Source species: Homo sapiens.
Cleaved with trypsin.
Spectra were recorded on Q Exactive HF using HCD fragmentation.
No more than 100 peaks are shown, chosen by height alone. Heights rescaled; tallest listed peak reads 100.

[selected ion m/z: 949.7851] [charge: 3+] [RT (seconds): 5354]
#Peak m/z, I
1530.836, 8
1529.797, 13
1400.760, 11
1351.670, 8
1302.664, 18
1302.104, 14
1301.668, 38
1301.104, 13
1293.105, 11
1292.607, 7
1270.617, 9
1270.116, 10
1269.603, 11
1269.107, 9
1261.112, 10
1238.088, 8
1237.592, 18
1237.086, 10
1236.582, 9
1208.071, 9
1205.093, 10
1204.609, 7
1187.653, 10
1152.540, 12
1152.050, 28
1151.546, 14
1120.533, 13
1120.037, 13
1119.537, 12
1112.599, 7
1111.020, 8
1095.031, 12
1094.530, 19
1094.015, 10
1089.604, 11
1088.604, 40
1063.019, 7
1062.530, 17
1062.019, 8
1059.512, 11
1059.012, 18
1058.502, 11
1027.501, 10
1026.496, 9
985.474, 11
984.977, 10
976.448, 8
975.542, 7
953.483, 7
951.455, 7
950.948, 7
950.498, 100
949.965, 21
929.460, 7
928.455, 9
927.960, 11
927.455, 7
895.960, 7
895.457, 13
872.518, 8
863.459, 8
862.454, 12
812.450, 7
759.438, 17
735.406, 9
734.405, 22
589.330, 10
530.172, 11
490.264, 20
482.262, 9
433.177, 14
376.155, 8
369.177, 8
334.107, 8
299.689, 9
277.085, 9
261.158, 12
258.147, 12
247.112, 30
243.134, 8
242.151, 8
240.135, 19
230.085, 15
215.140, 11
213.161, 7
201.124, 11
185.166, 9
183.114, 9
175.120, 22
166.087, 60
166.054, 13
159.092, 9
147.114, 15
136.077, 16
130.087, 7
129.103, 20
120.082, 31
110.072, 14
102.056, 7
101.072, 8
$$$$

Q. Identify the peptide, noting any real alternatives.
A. VM(+15.99)EGLDAFDDLM(+15.99)QHTHIQPWYLR, probability 99%

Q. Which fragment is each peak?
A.
mz,ion
120.08,immonium F
247.11,b(2)
1152.05,y(18) 2+ M+1
175.12,y(1)
734.41,y(5)
1059.01,y(16) 2+ M+1
1237.59,y(20) 2+ M+2
136.08,immonium Y
433.18,b(4)
1151.55,y(18) 2+
110.07,immonium H
1120.53,y(18)-CH4SO 2+ M+2
1120.04,y(18)-CH4SO 2+ M+1
1301.10,y(21) 2+
895.46,y(14)-CH4SO 2+
862.45,y(6)
1119.54,y(18)-CH4SO 2+
1269.60,y(21)-CH4SO 2+ M+1
1059.51,y(16) 2+ M+2
927.96,y(14) 2+ M+1
1293.11,y(21)-NH3 2+ M+1
1058.50,y(16) 2+
985.47,y(15) 2+ M+1
1094.02,y(17) 2+
1237.09,y(20) 2+ M+1
984.98,y(15) 2+
183.11,b(2)-CH4SO
735.41,y(5) M+1
1208.07,y(19) 2+
159.09,immonium W
482.26,b(5)-CH4SO
928.46,y(14) 2+ M+2
1236.58,y(20) 2+
1269.11,y(21)-CH4SO 2+
976.45,y(15)-NH3 2+
101.07,immonium Q
376.16,b(3)
369.18,b(4)-CH4SO
334.11,internal M(+15.99)EG
863.46,y(6) M+1
1238.09,y(20) 2+ M+3
895.96,y(14)-CH4SO 2+ M+1
927.46,y(14) 2+
975.54,y(7)
1112.60,y(8)
1292.61,y(21)-NH3 2+
102.06,immonium E

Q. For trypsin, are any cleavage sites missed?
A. The peptide contains none.

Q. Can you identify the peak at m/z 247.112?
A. The identity of the m/z 247.112 peak is b(2): the first 2 residues (VM), charge 1+.